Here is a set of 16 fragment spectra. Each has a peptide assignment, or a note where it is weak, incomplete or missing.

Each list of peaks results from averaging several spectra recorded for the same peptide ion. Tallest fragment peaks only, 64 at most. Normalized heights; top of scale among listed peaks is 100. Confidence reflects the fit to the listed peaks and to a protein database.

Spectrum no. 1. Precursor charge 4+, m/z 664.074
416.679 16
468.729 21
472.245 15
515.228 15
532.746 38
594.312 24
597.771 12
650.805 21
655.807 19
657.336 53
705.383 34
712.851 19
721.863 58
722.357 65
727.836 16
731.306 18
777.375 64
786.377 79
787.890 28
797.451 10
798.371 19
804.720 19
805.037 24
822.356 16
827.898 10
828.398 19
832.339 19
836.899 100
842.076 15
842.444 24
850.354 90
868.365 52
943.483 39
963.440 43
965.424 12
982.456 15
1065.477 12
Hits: {"ELETHGSNLTEEQLETHTISAWK": 0.90}
Interpreted peaks:
* 836.899 = y14^2
* 850.354 = b8-18
* 786.377 = y13^2
* 722.357 = y12^2+i
* 777.375 = y13-18^2
* 721.863 = y12^2
* 657.336 = y11^2
* 868.365 = b8
* 963.440 = b9-18
* 943.483 = y8
* 532.746 = b10-18^2
* 705.383 = y6
* 842.444 = y7
* 712.851 = y12-18^2
* 828.398 = y14-17^2
* 472.245 = y8^2
* 842.076 = y22^3
* 1065.477 = b10-17
* 827.898 = y14-18^2

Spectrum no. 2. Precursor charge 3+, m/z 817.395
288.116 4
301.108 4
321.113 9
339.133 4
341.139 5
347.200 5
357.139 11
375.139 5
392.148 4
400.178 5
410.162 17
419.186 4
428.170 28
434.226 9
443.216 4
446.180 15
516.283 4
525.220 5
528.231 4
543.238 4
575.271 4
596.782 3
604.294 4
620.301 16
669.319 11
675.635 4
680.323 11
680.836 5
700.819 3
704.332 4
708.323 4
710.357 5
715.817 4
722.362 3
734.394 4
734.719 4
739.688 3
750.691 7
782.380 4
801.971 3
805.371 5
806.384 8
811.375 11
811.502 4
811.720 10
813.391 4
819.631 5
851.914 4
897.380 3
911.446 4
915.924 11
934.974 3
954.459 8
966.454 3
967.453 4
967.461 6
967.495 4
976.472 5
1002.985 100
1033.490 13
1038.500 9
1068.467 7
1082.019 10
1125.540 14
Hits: {"EASSAPSPVGHAPASAGDQIWSATR": 0.90}
Interpreted peaks:
* 1002.985 = y20^2
* 428.170 = b5-18
* 620.301 = y5
* 446.180 = b5
* 1125.540 = y23^2
* 1033.490 = y9
* 357.139 = b4-18
* 811.375 = precursor-18^3
* 680.323 = y13^2
* 915.924 = b20^2
* 811.720 = precursor-17^3
* 1082.019 = y22^2
* 434.226 = y4
* 1038.500 = y21^2
* 954.459 = y19^2
* 750.691 = y23^3
* 347.200 = y3
* 976.472 = y8
* 680.836 = y13^2+i
* 525.220 = b6-18
* 301.108 = internal GDQ
* 288.116 = b3
* 543.238 = b6

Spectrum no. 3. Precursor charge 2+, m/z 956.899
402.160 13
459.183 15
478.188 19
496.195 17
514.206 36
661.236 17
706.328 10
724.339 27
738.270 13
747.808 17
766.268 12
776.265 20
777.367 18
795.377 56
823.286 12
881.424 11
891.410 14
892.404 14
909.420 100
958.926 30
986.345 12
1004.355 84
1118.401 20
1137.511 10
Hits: {"EPESAPLANPMDN[Deamidated]SGYGY": 0.90}
Interpreted peaks:
* 909.420 = b9
* 1004.355 = y9
* 795.377 = b8
* 514.206 = b5
* 724.339 = b7
* 776.265 = y7
* 1118.401 = y10
* 777.367 = b8-18
* 496.195 = b5-18
* 661.236 = y6
* 459.183 = y4
* 892.404 = b9-17
* 891.410 = b9-18
* 402.160 = y3
* 986.345 = y9-18
* 881.424 = a9
* 706.328 = b7-18
* 1137.511 = b11

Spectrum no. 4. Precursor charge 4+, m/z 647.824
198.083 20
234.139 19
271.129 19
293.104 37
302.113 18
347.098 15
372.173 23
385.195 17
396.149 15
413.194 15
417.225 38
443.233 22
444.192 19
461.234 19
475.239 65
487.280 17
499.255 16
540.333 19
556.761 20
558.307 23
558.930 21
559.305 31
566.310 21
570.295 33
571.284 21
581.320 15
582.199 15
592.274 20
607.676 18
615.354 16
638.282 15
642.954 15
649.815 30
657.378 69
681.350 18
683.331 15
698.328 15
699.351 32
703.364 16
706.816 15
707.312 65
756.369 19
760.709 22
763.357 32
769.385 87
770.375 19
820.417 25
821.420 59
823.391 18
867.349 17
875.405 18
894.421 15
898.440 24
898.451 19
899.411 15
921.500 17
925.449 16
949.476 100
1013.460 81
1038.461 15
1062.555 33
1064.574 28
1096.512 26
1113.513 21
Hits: {"GLHHLVYEILDN[Deamidated]AVDEAQAGHASK": 0.99}
Interpreted peaks:
* 949.476 = b8
* 769.385 = y8
* 1013.460 = y10
* 657.378 = b6
* 707.312 = y14^2
* 475.239 = b8^2
* 293.104 = internal YE
* 570.295 = y6
* 1062.555 = b9
* 649.815 = y13^2
* 820.417 = b7
* 898.440 = y9
* 558.307 = b5
* 592.274 = y12^2
* 556.761 = y11^2
* 234.139 = y2
* 770.375 = y8+i
* 681.350 = y7-17
* 385.195 = y8^2
* 499.255 = y5
* 703.364 = b12^2
* 698.328 = y14-18^2

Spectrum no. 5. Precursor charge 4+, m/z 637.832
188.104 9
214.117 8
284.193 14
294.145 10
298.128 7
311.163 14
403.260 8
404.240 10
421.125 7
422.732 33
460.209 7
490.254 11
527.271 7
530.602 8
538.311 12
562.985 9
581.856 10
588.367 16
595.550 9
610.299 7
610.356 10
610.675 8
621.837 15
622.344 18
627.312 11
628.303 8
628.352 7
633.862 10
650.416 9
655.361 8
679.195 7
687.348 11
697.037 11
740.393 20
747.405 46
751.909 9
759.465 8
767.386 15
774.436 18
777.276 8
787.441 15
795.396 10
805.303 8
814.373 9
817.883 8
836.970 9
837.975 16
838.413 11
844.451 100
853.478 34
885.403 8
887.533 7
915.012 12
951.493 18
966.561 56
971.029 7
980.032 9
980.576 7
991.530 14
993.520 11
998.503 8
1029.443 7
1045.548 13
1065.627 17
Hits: {"GLC[Carbamidomethyl]EMEGVVAVHELHIWAITVGK": 0.99}
Interpreted peaks:
* 774.436 = y7
* 588.367 = y6
* 787.441 = y14^2
* 915.012 = y17^2
* 697.037 = y19^3
* 610.356 = y17^3
* 404.240 = y4
* 633.862 = y11^2
* 836.970 = y15^2
* 751.909 = y13^2
* 777.276 = b7
* 887.533 = y8
* 971.029 = y18-17^2

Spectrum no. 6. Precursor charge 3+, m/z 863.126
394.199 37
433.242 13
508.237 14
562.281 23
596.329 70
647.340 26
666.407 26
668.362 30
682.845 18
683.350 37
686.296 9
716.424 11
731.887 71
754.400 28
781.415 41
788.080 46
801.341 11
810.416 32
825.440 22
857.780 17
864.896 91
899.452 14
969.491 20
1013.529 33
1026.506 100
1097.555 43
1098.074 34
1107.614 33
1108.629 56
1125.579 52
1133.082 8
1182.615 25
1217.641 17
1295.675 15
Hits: {"GPAPAPAPPTHAQVAVVGGSASAPPAPSK": 0.90}
Interpreted peaks:
* 1026.506 = y12
* 731.887 = b16^2
* 596.329 = y6
* 1125.579 = y13
* 788.080 = y26^3
* 1097.555 = y24^2
* 781.415 = b17^2
* 394.199 = b5
* 1098.074 = y24^2+i
* 1013.529 = y22^2
* 754.400 = y8
* 562.281 = b7
* 825.440 = y9
* 969.491 = y11
* 1295.675 = y15
* 1133.082 = y25^2

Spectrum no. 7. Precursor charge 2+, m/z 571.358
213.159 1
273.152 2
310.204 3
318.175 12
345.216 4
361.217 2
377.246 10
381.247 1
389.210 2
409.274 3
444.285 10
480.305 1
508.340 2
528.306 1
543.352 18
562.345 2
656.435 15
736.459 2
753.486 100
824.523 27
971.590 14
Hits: {"GLFAPLVVVAR": 0.99}
Interpreted peaks:
* 753.486 = y7
* 824.523 = y8
* 543.352 = y5
* 656.435 = y6
* 971.590 = y9
* 318.175 = b3
* 377.246 = y7^2
* 444.285 = y4
* 345.216 = y3
* 310.204 = internal PLV
* 409.274 = internal PLVV
* 389.210 = b4
* 562.345 = precursor-18^2
* 736.459 = y7-17
* 508.340 = internal PLVVV
* 361.217 = a4
* 381.247 = internal APLV
* 213.159 = internal LV

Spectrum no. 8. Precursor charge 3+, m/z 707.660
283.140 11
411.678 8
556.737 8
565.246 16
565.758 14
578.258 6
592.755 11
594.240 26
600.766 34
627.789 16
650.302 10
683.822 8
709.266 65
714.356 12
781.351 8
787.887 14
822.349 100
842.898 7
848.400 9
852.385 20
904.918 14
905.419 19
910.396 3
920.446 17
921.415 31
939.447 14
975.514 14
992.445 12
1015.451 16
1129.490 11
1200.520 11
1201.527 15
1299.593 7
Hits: {"GGFHPGLDAYNAVLDC[Carbamidomethyl]VC[Carbamidomethyl]R": 0.90}
Interpreted peaks:
* 822.349 = y6
* 709.266 = y5
* 600.766 = b12^2
* 921.415 = y7
* 594.240 = y4
* 852.385 = b9
* 565.246 = b11^2
* 1015.451 = b10
* 1201.527 = b12+i
* 992.445 = y8
* 1200.520 = b12
* 1129.490 = b11
* 650.302 = b13^2
* 556.737 = b11-17^2
* 411.678 = y6^2
* 781.351 = b8
* 1299.593 = b13

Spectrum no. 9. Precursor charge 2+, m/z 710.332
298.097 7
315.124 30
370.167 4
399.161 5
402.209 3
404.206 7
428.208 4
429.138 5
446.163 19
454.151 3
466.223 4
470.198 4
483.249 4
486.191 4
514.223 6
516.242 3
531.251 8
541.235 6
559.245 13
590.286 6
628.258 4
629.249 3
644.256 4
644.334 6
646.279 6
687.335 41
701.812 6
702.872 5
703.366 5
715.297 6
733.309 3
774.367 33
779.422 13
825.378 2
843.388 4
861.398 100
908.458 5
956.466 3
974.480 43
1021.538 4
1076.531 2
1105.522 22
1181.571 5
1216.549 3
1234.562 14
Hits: {"GQEMISSPWDAAK": 0.99}
Interpreted peaks:
* 861.398 = y8
* 974.480 = y9
* 687.335 = y6
* 774.367 = y7
* 315.124 = b3
* 1105.522 = y10
* 446.163 = b4
* 1234.562 = y11
* 559.245 = b5
* 531.251 = a5
* 404.206 = y4
* 298.097 = b3-17
* 590.286 = y5
* 715.297 = b7-18
* 701.812 = precursor-17^2
* 541.235 = b5-18
* 646.279 = b6
* 429.138 = b4-17
* 399.161 = internal PWD
* 843.388 = y8-18
* 470.198 = internal PWDA
* 486.191 = internal SPWD
* 1216.549 = y11-18
* 733.309 = b7
* 956.466 = y9-18
* 629.249 = b6-17

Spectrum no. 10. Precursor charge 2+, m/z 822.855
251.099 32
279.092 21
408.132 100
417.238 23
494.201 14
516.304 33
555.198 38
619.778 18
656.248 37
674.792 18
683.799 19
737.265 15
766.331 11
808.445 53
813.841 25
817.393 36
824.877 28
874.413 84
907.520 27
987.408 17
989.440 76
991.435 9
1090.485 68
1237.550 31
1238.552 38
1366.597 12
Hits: {"DYEFTDGN[Deamidated]GEVELR": 0.99}
Interpreted peaks:
* 408.132 = b3
* 874.413 = y8
* 989.440 = y9
* 1090.485 = y10
* 1238.552 = y11+i
* 555.198 = b4
* 656.248 = b5
* 817.393 = y7
* 516.304 = y4
* 251.099 = a2
* 1237.550 = y11
* 813.841 = precursor-18^2
* 417.238 = y3
* 279.092 = b2
* 683.799 = y12^2
* 674.792 = y12-18^2
* 1366.597 = y12

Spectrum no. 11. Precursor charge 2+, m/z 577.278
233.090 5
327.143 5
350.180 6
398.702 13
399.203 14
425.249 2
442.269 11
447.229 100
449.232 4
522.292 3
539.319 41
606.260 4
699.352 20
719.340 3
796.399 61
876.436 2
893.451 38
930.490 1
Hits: {"EMPPC[Carbamidomethyl]PPGLR": 0.99}
Interpreted peaks:
* 447.229 = y8^2
* 796.399 = y7
* 539.319 = y5
* 893.451 = y8
* 699.352 = y6
* 398.702 = y7^2
* 442.269 = y4
* 350.180 = y6^2
* 233.090 = a2
* 606.260 = internal PPC[Carbamidomethyl]PPG
* 522.292 = y5-17

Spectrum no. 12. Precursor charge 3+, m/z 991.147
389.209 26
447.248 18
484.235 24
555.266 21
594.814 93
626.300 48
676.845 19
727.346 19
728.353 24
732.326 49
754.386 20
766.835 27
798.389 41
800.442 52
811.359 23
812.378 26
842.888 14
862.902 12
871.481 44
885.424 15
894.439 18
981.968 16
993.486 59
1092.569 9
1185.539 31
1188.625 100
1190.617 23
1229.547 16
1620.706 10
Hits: {"GSPLEAATAC[Carbamidomethyl]AGVYGSGAYPGYAGQLLVDR": 0.90}
Interpreted peaks:
* 1188.625 = y11
* 594.814 = y11^2
* 800.442 = y7
* 626.300 = b7
* 871.481 = y8
* 798.389 = b9
* 1185.539 = b13
* 389.209 = y3
* 812.378 = y16^2
* 484.235 = b5
* 555.266 = b6
* 727.346 = b8
* 885.424 = y17-17^2
* 1620.706 = b18

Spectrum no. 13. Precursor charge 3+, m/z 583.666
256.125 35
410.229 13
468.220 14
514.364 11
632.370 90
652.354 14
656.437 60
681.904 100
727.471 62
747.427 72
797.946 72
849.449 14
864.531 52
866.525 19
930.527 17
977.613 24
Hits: {"GPTMVANTLHAAAILLR": 0.99}
Interpreted peaks:
* 681.904 = y13^2
* 632.370 = y12^2
* 797.946 = y15^2
* 747.427 = y14^2
* 727.471 = y7
* 656.437 = y6
* 864.531 = y8
* 256.125 = b3
* 977.613 = y9
* 468.220 = b5-18
* 514.364 = y4

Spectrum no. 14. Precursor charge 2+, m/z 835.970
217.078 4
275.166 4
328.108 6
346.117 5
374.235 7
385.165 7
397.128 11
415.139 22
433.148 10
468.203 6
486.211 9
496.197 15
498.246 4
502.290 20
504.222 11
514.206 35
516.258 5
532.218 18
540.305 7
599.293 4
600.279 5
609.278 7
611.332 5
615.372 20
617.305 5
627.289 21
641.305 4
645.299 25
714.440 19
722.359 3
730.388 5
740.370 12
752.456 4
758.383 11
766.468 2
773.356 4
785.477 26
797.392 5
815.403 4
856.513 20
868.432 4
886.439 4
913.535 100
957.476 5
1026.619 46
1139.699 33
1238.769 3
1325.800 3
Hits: {"ESESVLLGAAVLGAVAGK": 0.99}
Interpreted peaks:
* 913.535 = y11
* 1026.619 = y12
* 514.206 = b5-18
* 1139.699 = y13
* 785.477 = y9
* 645.299 = b6
* 415.139 = b4-18
* 627.289 = b6-18
* 856.513 = y10
* 615.372 = y7
* 502.290 = y6
* 714.440 = y8
* 532.218 = b5
* 740.370 = b7-18
* 504.222 = a5
* 758.383 = b7
* 433.148 = b4
* 374.235 = y4
* 328.108 = b3-18
* 346.117 = b3
* 957.476 = b10
* 617.305 = a6
* 797.392 = b8-18
* 730.388 = a7
* 275.166 = y3
* 815.403 = b8
* 886.439 = b9
* 868.432 = b9-18
* 217.078 = b2
* 1238.769 = y14
* 1325.800 = y15

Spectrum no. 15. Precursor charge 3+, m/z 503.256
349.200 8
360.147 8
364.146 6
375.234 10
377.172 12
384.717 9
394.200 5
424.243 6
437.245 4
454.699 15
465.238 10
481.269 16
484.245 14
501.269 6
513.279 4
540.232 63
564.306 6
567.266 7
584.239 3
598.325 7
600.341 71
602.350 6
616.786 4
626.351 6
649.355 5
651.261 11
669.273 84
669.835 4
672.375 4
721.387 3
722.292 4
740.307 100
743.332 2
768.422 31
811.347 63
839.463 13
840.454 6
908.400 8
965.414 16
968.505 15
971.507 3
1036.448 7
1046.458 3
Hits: {"FKVPAGPAAEYSDR": 0.99}
Interpreted peaks:
* 740.307 = y6
* 669.273 = y5
* 600.341 = b6
* 811.347 = y7
* 540.232 = y4
* 768.422 = b8
* 965.414 = y9
* 968.505 = b10
* 454.699 = y8^2
* 839.463 = b9
* 377.172 = y3
* 651.261 = y5-18
* 465.238 = internal PAGPAA
* 375.234 = b3
* 384.717 = b8^2
* 908.400 = y8
* 360.147 = y3-17
* 349.200 = b7^2
* 1036.448 = y10
* 840.454 = b9+i
* 364.146 = internal AEY
* 394.200 = internal PAGPA
* 616.786 = y12^2
* 722.292 = y6-18

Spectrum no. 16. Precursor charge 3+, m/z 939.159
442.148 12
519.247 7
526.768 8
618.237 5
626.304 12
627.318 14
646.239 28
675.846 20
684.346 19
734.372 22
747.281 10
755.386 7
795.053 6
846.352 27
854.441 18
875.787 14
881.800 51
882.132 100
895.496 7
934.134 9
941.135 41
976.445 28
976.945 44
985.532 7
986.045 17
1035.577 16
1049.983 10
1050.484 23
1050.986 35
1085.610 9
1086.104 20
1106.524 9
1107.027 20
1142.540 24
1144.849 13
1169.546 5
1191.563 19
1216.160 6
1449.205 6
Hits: {"GDPDGGFTVLANYIGVLGKPQNTKPEK": 0.60, "anything else": 0.40}
Interpreted peaks:
* 882.132 = y25^3+i
* 881.800 = y25^3
* 646.239 = b7
* 846.352 = b9
* 1086.104 = y20^2+i
* 442.148 = b5
* 747.281 = b8
* 1085.610 = y20^2
* 985.532 = y18^2
* 1216.160 = y23^2
* 618.237 = a7

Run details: The material is from Zea mays. Fragmented using CID.